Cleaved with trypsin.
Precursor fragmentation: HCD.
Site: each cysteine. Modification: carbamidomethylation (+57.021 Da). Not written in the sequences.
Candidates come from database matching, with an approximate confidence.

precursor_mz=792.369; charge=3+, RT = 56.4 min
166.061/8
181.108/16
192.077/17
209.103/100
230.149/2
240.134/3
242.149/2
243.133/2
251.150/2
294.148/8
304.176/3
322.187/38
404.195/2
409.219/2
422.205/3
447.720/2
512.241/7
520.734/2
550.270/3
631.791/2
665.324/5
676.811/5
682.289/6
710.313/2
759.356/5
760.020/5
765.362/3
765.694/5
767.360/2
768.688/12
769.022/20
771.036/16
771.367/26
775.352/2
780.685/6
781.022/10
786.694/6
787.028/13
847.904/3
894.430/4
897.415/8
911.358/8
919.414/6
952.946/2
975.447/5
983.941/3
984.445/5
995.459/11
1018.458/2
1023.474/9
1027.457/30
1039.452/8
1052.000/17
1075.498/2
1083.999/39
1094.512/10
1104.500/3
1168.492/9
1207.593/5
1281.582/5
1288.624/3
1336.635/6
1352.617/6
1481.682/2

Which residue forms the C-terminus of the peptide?
K, that is, lysine.

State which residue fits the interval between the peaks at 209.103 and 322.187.
They sit 113.084 apart, and that matches leucine or isoleucine (L/I) (residue mass 113.084).

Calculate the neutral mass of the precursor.
2374.085 Da, i.e. (m/z − 1.00728) × 3.

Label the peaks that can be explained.
181.11 [a2+], 209.10 [b2+], 230.15 [y2-CH4SO+], 243.13 [internal EL], 251.15 [internal HL], 294.15 [y2+], 304.18 [b3-H2O+], 322.19 [b3+], 404.20 [y3-H2O+], 409.22 [b4+], 422.21 [y3+], 447.72 [b8++], 512.24 [b9++], 676.81 [y11++], 682.29 [y5+], 768.69 [y19+++], 769.02 [y19+++ isotope], 771.04 [precursor-CH4SO+++], 771.37 [precursor-CH4SO+++ isotope], 786.69 [precursor-NH3+++], 787.03 [precursor-NH3+++ isotope], 894.43 [b8+], 911.36 [y7+], 919.41 [y15++], 983.94 [y16++], 984.45 [y16++ isotope], 995.46 [y17-CH4SO++], 1018.46 [y17-H2O++], 1023.47 [b9+], 1027.46 [y17++], 1039.45 [y8+], 1052.00 [y18-CH4SO++], 1084.00 [y18++], 1094.51 [b10+], 1104.50 [y9-CH4SO+], 1168.49 [y9+], 1207.59 [b11+], 1281.58 [y10+], 1288.62 [y11-CH4SO+], 1336.64 [b12+], 1352.62 [y11+]

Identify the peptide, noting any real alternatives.
AHLSENELEALEKNDMEQM[Oxidation]K
Match probability: 99%